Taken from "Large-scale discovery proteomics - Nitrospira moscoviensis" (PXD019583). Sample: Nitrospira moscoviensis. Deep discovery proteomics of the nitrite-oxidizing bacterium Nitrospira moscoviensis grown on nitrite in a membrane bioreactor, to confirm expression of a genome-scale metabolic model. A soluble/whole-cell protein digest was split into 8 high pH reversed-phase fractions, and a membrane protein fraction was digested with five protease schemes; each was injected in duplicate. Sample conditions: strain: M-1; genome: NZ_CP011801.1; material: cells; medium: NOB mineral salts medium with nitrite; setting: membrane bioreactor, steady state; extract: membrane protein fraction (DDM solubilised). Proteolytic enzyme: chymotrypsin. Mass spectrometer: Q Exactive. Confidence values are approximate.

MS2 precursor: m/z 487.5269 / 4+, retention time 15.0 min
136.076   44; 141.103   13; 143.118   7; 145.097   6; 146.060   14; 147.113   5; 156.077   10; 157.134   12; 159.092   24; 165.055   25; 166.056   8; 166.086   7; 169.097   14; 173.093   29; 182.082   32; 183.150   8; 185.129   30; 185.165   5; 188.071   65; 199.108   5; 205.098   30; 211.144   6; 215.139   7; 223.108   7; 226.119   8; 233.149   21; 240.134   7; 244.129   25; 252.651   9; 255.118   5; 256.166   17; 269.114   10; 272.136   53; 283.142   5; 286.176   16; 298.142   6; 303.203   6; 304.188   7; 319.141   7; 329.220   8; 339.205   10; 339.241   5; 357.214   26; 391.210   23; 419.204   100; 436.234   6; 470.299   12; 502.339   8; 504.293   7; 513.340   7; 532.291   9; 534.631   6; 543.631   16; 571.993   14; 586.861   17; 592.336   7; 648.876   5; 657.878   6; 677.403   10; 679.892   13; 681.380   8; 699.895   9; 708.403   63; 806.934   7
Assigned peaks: 233.149 [y_2+] | 502.339 [y_4+] | 586.861 [y_9++] | 679.892 [y_11++] | 708.403 [y_12++] | 272.136 [b_2+] | 419.204 [b_3+] | 532.291 [b_4+] | 215.139 [y_2-H2O+] | 699.895 [y_12-NH3++] | 391.210 [a_3+] | 504.293 [a_4+]
Proposed peptides:
1) RDFIGGEKREEKIRIT | 0.90
Modifications: none | Molecular formula: C84H143N27O26 | Monoisotopic mass: 1946.0698 Da | Precursor mass error: +4.5 ppm | Matched intensity: 33% | Bonds covered: 7 of 15 | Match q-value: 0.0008 | Protein: Multifunctional fusion protein (rplJL, A0A0K2G9H7) | Position in protein: 95-110 | Organism: Nitrospira moscoviensis | Peptide ends: one end was not made by the enzyme